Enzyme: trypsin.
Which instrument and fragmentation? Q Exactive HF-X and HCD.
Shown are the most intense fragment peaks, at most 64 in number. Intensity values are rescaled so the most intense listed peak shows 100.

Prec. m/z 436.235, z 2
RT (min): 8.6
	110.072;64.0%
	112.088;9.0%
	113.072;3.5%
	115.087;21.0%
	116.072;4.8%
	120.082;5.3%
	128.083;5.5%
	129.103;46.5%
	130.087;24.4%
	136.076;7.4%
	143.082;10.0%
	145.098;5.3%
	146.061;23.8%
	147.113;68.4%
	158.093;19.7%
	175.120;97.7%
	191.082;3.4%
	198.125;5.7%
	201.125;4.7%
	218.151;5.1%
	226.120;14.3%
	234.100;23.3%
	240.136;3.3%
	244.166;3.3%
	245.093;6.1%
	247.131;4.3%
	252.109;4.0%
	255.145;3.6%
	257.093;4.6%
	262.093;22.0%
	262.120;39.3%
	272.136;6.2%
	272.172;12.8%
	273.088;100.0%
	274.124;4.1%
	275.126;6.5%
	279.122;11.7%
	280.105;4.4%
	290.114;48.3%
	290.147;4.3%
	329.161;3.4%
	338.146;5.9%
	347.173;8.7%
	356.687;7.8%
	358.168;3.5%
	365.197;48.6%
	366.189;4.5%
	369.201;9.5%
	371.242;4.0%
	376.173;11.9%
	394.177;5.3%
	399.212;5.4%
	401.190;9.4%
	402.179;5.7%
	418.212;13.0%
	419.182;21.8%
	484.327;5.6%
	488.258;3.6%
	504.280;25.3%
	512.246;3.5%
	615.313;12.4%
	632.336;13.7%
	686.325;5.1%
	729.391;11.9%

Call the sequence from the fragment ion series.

The precursor is at m/z 436.235, its charge is 2+, and its neutral mass is 870.455 Da.

Starting from water plus a proton (19.018), the y series reads from the C-terminus:
y1 147.113: +128.095 = K
y2 218.151: +71.038 = A
y? 504.280: +286.129 = a gap, not read here
y? 632.336: +128.056 = Q
y? 729.391: +97.055 = P
MH+ minus the last y ion: 142.07 = maybe A + A

The b-ion series, read from the N-terminus, with a start of 1.007 (one proton):
b2 143.082: +142.075 = maybe A + A
b3 240.136: +97.054 = P

Partial sequence: <142.075>PQ<286.129>AK.

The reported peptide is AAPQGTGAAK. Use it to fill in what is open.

Gap 142.075 -> AA (142.074)
Gap 286.129 -> GTGA (286.128)
The peptide's calculated mass is 870.456 Da.

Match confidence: very strong
Peak identities:
- y1+, 147.113
- y2+, 218.151
- y6+, 504.280
- y7+, 632.336
- y8+, 729.391
- y8++, 365.197
- b2+, 143.082
- b3+, 240.136
- y1-H2O+, 129.103
- y1-NH3+, 130.087
- y2-NH3+, 201.125
- y7-NH3+, 615.313
- y8-NH3++, 356.687
- a2+, 115.087
- int(PQGTGA), 512.246